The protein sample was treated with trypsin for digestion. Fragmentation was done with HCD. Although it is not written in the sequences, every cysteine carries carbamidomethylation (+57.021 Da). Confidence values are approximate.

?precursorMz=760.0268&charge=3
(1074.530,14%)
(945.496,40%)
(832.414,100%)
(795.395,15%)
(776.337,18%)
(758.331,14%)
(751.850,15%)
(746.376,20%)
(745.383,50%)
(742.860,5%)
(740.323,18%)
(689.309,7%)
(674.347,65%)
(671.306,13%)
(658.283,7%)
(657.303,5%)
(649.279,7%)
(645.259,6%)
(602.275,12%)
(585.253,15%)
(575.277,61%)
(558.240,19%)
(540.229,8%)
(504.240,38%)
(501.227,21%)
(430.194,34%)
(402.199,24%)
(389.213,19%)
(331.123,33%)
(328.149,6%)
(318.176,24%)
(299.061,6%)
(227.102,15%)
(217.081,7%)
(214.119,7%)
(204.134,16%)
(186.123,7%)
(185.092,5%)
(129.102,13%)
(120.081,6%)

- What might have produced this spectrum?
  TDNVATSSPETTEISAVADANGK
ID confidence: confident

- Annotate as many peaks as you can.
  204.134: y2 | 318.176: y3 | 389.213: y4 | 504.240: y5 | 575.277: y6 | 674.347: y7 | 745.383: y8 | 832.414: y9 | 945.496: y10 | 1074.530: y11 | 217.081: b2 | 331.123: b3 | 430.194: b4 | 501.227: b5 | 602.275: b6 | 689.309: b7 | 776.337: b8 | 129.102: y1-H2O | 186.123: y2-H2O | 742.860: y15-H2O²⁺ | 585.253: b6-NH3 | 758.331: b8-H2O | 402.199: a4 | 185.092: SP internal | 214.119: NV internal | 227.102: PE internal | 328.149: PET internal | 558.240: PETTE internal

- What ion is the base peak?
  The identity of the m/z 832.414 peak is y9: the last 9 residues (SAVADANGK), charge 1+.

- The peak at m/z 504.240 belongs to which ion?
  m/z 504.240 corresponds to y5, i.e. the last 5 residues (DANGK), charge 1+.